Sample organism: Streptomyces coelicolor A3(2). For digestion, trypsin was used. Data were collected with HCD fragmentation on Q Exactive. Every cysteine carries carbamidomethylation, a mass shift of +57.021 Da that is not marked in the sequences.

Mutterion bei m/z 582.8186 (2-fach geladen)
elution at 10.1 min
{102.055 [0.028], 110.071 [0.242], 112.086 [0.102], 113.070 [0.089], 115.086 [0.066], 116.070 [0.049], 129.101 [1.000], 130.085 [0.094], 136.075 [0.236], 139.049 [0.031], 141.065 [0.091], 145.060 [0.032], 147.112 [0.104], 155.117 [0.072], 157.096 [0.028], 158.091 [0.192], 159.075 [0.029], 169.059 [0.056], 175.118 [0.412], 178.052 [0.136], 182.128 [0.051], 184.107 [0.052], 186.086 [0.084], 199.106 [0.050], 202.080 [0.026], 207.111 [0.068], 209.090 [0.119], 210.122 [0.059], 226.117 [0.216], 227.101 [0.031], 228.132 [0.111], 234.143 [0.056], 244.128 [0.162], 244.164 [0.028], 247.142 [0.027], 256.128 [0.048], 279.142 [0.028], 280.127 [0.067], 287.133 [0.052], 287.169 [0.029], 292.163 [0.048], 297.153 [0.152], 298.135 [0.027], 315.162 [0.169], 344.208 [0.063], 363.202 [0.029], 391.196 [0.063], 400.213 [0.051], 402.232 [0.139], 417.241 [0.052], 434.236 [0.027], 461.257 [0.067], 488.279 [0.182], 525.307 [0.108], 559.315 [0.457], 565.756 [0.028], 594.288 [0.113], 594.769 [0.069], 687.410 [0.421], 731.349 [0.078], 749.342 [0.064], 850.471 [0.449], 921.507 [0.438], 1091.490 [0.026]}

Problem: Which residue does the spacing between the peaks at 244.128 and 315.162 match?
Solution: That is a gap of 71.034, so it matches alanine (A) (residue mass 71.037).

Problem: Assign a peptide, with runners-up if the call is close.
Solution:
  DKAYKAAIER [0.99]

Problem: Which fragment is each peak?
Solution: 102.055 = imm(E), 112.086 = imm(R-NH3), 136.075 = imm(Y), 158.091 = y1-NH3, 175.118 = y1, 226.117 = b2-H2O, 227.101 = b2-NH3, 244.128 = b2, 287.133 = y2-NH3, 287.169 = a3, 292.163 = internal-YK, 297.153 = b3-H2O, 298.135 = b3-NH3, 315.162 = b3, 344.208 = y6²⁺, 363.202 = internal-KAY, 400.213 = y3-NH3, 417.241 = y3, 434.236 = internal-AYKA, 461.257 = y8²⁺, 488.279 = y4, 525.307 = y9²⁺, 559.315 = y5, 687.410 = y6, 850.471 = y7, 921.507 = y8

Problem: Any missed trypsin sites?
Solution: It contains 2, located after K2 and K5.

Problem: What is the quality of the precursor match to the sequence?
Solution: m/z (calc) = 582.8222; error = -6.2 ppm.

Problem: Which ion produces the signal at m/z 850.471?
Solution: m/z 850.471 is labelled y7, which refers to the last 7 residues (YKAAIER), charge 1+.